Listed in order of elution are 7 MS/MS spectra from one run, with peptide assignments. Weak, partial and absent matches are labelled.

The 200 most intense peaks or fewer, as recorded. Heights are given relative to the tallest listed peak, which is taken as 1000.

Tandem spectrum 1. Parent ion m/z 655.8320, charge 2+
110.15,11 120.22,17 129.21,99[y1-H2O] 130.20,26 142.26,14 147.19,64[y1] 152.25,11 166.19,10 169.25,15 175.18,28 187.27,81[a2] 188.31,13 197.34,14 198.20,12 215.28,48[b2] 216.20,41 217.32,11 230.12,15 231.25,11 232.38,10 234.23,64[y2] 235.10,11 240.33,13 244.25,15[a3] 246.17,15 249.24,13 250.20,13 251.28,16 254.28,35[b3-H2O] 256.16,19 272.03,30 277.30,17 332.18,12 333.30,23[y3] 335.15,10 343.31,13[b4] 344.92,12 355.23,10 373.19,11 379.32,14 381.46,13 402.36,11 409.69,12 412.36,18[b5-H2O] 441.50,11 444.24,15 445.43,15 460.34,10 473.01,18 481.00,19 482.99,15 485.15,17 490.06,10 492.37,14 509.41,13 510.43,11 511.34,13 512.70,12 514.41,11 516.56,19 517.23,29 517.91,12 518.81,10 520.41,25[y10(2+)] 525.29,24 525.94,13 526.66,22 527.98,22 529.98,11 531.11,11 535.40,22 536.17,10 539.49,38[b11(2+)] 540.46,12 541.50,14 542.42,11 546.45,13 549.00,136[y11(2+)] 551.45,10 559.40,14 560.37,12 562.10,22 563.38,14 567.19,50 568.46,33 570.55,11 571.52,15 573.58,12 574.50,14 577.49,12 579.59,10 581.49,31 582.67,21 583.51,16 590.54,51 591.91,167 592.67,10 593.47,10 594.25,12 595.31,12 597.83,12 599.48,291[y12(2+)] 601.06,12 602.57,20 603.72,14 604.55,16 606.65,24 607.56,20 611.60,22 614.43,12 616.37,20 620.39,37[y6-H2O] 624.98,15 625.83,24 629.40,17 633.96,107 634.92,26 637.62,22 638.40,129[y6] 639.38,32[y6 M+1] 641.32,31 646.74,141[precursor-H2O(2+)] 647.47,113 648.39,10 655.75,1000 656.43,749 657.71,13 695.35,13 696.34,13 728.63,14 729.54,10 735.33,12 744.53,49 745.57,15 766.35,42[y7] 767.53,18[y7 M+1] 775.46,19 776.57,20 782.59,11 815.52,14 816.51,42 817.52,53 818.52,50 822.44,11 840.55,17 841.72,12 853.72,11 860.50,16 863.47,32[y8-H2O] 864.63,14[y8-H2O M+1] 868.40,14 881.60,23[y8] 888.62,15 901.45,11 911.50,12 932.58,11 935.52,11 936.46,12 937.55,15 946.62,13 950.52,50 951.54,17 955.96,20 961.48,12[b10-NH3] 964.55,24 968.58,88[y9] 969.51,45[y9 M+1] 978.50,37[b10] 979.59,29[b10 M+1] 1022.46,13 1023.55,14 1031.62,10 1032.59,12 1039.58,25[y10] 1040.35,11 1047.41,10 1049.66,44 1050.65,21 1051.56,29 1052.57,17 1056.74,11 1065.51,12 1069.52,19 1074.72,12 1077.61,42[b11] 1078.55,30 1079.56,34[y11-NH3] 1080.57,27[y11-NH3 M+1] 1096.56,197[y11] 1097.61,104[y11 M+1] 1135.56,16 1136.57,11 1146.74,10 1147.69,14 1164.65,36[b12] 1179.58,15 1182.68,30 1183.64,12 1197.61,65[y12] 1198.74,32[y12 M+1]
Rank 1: LTGASDKPGEVSK plus a sodium ion in place of a proton (+21.982 Da), site not determined (prob. 90%)

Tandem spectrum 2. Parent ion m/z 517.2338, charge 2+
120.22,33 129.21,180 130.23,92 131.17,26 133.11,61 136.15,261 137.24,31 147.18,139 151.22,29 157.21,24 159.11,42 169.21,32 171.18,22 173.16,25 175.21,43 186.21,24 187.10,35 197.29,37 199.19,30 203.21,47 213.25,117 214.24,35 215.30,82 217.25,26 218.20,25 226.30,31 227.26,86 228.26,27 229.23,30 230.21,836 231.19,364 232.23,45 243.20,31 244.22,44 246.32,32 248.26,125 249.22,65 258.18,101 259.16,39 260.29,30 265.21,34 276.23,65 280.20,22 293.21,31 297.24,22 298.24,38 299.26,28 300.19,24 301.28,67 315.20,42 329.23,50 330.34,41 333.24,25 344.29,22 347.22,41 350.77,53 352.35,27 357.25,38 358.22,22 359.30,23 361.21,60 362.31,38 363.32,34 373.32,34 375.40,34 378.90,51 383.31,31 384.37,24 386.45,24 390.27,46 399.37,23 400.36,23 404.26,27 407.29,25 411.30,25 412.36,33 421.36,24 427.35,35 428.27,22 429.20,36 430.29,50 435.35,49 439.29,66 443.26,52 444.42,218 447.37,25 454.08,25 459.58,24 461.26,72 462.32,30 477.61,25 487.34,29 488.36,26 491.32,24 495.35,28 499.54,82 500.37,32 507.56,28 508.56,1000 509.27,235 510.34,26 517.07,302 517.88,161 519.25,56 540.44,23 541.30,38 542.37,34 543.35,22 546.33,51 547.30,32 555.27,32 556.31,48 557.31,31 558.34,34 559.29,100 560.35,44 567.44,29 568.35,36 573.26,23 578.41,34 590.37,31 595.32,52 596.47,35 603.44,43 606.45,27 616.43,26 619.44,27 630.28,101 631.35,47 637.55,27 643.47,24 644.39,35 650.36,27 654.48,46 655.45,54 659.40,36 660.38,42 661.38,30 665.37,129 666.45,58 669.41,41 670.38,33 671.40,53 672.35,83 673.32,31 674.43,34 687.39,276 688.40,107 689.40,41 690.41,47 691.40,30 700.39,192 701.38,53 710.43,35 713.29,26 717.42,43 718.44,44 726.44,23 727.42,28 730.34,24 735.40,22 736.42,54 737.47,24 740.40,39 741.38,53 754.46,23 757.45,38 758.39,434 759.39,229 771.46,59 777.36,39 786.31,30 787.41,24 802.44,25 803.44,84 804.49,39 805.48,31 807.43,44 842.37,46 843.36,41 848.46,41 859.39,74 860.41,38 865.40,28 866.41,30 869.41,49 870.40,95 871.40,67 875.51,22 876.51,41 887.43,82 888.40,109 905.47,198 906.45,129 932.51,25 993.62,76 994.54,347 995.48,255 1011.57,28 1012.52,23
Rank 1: unknown

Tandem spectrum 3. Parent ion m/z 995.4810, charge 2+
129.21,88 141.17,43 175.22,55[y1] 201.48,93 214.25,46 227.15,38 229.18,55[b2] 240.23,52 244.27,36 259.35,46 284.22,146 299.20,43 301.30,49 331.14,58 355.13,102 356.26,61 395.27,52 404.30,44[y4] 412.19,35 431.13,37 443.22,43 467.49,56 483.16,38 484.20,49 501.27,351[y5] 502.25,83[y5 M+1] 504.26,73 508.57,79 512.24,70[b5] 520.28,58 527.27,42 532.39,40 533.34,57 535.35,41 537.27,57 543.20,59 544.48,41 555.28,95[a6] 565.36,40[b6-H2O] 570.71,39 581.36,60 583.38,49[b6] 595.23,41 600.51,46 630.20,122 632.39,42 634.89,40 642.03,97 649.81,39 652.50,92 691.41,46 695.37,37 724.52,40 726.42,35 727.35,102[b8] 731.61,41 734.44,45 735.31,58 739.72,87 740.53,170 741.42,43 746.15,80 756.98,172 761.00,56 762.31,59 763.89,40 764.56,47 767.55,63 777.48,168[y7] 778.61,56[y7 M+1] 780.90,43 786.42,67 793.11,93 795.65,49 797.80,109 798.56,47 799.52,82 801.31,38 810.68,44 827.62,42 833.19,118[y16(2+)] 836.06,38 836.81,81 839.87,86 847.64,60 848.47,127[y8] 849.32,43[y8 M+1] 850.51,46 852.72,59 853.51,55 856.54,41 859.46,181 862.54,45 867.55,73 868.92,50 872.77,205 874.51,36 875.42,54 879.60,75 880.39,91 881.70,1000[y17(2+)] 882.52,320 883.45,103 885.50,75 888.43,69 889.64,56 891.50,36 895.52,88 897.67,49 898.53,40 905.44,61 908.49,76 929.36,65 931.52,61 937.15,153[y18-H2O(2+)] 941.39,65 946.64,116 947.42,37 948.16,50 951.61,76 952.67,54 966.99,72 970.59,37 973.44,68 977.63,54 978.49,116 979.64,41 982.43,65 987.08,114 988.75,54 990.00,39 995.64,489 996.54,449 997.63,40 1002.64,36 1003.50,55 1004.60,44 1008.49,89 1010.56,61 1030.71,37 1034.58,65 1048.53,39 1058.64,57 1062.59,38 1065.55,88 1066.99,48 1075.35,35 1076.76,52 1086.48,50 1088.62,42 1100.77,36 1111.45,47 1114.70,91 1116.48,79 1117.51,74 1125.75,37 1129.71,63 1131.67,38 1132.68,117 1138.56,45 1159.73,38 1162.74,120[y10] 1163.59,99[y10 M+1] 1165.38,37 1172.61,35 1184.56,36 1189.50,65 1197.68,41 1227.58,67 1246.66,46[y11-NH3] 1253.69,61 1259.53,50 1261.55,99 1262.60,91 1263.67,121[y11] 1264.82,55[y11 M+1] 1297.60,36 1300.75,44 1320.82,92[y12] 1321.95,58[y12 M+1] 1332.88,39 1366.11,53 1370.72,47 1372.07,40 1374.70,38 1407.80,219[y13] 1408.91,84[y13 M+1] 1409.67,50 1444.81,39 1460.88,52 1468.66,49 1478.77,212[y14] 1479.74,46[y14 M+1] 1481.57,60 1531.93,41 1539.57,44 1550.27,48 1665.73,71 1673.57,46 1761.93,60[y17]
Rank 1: VEPADASGTEK(cam)AFEPATGR (prob. 70%)

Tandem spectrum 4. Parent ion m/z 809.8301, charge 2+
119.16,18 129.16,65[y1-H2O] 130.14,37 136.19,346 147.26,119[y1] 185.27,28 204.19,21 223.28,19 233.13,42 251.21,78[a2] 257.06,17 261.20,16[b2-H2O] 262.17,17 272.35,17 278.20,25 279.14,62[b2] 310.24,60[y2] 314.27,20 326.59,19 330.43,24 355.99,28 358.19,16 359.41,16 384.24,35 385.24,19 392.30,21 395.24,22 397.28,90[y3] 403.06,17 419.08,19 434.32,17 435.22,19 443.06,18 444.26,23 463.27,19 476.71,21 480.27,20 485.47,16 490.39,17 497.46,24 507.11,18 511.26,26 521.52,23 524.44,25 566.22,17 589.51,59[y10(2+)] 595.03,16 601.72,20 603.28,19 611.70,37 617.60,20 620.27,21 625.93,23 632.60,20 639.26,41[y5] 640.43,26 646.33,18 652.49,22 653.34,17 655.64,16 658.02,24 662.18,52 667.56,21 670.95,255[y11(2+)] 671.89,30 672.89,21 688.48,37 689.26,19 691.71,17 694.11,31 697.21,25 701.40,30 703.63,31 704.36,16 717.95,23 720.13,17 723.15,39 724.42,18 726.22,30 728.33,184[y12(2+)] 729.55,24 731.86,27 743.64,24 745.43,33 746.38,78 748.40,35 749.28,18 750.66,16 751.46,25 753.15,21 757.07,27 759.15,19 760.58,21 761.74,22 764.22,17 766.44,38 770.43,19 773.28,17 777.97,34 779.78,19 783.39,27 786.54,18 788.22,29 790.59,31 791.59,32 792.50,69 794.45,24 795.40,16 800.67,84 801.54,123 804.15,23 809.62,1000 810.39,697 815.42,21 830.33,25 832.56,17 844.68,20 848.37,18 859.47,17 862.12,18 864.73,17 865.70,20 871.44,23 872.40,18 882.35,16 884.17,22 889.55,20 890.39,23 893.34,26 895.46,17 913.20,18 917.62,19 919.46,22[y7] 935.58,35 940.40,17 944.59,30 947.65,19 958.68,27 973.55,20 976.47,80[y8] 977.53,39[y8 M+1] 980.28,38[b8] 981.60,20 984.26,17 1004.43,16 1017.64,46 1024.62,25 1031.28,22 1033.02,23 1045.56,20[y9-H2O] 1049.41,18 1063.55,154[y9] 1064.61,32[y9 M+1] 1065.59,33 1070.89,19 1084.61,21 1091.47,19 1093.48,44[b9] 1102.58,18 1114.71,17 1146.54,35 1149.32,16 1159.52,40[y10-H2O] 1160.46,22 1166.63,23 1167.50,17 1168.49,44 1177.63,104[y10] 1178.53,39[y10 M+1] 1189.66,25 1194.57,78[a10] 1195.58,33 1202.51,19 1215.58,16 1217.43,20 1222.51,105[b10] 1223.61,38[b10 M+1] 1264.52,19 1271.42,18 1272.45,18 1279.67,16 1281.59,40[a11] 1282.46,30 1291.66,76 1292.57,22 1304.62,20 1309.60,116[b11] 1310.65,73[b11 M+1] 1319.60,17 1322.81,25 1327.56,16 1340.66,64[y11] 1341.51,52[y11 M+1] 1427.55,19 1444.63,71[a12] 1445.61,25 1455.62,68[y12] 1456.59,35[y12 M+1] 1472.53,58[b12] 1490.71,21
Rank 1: YDYNSGEELESYK plus a sodium ion in place of a proton (+21.982 Da), site not determined (prob. 90%)

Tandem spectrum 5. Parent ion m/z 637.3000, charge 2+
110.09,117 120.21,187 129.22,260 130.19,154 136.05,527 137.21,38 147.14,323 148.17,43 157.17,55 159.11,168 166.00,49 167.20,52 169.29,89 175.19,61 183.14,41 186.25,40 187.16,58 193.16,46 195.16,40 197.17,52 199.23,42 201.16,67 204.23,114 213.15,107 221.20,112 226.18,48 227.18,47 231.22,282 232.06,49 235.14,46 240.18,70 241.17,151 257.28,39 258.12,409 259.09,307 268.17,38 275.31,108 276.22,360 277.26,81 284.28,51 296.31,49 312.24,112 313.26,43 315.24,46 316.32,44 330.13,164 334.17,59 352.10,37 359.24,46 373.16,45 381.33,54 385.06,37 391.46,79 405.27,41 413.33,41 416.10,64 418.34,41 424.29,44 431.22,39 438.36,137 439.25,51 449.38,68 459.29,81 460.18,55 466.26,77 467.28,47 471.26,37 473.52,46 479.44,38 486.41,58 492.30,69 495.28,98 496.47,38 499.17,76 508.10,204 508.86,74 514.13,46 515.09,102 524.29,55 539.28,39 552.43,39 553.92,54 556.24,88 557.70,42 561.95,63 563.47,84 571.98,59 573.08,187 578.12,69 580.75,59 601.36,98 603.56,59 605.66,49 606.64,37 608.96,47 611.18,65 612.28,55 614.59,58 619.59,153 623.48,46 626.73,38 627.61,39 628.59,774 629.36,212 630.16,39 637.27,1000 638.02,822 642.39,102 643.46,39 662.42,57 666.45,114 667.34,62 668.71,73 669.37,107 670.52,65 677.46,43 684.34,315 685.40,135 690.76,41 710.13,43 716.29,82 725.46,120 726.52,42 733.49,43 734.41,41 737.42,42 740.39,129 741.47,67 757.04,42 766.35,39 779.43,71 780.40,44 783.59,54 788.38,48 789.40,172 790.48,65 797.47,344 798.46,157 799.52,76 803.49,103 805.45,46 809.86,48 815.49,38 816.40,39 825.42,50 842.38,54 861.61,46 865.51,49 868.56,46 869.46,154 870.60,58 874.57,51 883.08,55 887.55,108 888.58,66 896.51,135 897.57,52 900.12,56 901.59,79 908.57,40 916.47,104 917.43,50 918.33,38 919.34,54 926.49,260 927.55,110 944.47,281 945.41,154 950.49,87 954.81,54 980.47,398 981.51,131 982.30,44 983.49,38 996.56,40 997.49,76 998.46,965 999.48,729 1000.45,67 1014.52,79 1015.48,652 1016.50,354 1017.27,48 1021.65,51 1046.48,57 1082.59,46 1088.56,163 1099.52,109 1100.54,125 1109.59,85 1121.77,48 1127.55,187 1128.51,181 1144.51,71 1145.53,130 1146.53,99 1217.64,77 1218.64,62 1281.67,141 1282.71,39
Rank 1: no confident match

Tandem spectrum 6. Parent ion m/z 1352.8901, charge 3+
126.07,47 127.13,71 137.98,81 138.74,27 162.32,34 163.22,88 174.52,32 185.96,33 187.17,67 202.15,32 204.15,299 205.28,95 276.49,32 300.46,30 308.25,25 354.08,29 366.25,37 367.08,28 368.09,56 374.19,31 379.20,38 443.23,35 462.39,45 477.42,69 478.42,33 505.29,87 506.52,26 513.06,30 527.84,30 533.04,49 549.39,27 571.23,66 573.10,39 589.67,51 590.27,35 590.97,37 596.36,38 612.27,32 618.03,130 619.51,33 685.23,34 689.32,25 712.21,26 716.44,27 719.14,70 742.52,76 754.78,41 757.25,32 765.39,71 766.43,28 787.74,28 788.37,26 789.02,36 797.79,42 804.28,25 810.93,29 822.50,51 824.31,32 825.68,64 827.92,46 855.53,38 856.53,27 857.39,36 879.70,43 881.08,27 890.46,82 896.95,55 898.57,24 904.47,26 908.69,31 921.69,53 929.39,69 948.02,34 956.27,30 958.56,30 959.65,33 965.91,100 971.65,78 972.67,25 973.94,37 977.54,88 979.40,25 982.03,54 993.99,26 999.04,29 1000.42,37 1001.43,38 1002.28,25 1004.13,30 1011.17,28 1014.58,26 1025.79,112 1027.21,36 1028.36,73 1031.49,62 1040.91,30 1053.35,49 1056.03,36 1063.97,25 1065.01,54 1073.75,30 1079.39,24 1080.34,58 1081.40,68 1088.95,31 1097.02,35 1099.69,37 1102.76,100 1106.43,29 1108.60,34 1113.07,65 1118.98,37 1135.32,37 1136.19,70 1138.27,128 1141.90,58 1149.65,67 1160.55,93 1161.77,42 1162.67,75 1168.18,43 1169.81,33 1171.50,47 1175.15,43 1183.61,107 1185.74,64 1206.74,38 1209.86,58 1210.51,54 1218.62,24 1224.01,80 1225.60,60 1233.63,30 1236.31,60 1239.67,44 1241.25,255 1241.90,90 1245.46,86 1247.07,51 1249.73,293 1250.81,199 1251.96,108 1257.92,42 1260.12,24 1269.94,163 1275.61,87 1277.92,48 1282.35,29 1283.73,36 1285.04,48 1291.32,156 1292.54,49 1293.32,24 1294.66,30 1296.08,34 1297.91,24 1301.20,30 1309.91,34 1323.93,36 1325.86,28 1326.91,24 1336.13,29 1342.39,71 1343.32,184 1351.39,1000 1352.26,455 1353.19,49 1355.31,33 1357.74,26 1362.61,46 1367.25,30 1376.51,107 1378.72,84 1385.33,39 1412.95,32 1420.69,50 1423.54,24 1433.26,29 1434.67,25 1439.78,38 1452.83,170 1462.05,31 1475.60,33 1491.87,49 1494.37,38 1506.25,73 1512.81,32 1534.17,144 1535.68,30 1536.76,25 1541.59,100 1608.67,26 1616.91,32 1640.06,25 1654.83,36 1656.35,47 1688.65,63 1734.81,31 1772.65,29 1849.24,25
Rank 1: no confident match

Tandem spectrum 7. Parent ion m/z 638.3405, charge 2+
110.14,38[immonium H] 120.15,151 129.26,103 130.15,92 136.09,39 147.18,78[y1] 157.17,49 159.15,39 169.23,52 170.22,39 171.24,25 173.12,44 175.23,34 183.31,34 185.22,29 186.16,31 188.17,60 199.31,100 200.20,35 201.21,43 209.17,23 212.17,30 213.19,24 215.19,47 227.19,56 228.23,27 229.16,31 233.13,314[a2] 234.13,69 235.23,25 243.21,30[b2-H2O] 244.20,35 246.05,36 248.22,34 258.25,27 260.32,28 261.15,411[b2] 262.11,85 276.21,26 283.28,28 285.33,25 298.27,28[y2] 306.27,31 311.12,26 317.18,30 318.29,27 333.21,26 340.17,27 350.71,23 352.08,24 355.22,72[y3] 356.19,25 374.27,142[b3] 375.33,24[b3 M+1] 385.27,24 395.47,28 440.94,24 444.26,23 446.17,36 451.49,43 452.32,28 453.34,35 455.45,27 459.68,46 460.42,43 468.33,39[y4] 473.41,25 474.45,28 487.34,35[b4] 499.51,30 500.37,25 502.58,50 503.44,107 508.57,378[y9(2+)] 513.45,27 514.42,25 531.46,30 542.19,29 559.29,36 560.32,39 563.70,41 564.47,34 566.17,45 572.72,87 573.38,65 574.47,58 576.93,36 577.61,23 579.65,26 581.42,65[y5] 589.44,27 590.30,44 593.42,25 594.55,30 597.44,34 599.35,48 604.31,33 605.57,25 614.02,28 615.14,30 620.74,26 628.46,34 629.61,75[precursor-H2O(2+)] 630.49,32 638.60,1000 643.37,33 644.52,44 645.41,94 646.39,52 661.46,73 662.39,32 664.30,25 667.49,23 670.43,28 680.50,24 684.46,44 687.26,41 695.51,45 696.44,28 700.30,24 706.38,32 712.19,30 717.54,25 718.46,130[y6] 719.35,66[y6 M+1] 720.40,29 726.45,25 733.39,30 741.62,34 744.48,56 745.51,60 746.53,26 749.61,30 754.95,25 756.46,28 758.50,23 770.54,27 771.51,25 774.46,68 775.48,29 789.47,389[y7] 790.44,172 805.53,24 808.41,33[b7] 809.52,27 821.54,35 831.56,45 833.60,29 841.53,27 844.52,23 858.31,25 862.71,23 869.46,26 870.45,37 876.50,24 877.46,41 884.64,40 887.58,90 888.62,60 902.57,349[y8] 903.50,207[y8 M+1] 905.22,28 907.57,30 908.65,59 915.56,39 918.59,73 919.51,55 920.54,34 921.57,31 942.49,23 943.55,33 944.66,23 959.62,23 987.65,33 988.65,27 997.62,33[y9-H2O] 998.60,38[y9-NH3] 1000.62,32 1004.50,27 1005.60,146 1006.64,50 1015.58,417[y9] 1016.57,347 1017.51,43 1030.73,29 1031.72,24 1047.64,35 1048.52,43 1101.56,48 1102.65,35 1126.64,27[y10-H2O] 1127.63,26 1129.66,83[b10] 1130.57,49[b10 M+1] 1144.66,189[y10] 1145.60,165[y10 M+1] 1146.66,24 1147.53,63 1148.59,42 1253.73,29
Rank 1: MELLAHLLGEK + a sodium ion in place of a proton (+21.982 Da) (site open) (prob. 90%)

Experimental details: This sample is of Homo sapiens origin. Proteomic profiling of tumor and paired non-tumor liver tissues from patients with early-stage hepatocellular carcinoma, used to define proteomic subtypes with different clinical outcomes and candidate therapeutic targets. Each sample was pre-fractionated and analysed label-free. Protease: trypsin. Spectra were acquired by HCD fragmentation; the instrument was Orbitrap Fusion. Fragments were measured at unit resolution, so match them within 0.5 m/z.